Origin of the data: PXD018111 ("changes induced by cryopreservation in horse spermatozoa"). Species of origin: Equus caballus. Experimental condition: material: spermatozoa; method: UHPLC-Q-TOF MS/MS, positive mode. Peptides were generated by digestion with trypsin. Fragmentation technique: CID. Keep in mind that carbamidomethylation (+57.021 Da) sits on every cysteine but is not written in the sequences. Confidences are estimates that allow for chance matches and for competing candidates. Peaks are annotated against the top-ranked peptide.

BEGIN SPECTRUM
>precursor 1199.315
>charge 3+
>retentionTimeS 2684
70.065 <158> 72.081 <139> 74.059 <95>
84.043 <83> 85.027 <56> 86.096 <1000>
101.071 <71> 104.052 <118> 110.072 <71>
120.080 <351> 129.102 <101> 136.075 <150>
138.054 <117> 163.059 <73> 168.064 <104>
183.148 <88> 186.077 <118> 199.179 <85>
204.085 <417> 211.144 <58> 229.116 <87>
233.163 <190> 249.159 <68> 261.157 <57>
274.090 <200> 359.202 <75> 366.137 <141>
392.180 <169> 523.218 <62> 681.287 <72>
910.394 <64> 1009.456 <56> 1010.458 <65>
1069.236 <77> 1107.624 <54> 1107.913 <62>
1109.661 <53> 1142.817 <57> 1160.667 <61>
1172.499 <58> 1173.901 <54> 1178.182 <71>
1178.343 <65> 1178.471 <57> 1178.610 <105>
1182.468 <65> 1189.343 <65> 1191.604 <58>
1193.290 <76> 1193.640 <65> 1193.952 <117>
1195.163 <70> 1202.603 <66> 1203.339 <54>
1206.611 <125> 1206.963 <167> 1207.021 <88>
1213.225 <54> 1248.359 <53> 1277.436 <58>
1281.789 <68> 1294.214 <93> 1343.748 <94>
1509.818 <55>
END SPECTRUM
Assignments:
m/z 359.202: y3
m/z 1294.214: y23++
m/z 1343.748: y24++
m/z 392.180: b3
m/z 523.218: b4
m/z 681.287: b6
m/z 910.394: b8
m/z 1009.456: b9
m/z 249.159: a2
m/z 1193.290: prec-H2O+++
m/z 70.065: imm(P)
m/z 72.081: imm(V)
m/z 74.059: imm(T)
m/z 84.043: imm(E-H2O)
m/z 86.096: imm(L/I)
m/z 101.071: imm(Q)
m/z 104.052: imm(M)
m/z 136.075: imm(Y)
m/z 1010.458: b9 13C
First choice: YLDMGTTQVSLATIESILMMTLELEKLVLPSR 0.60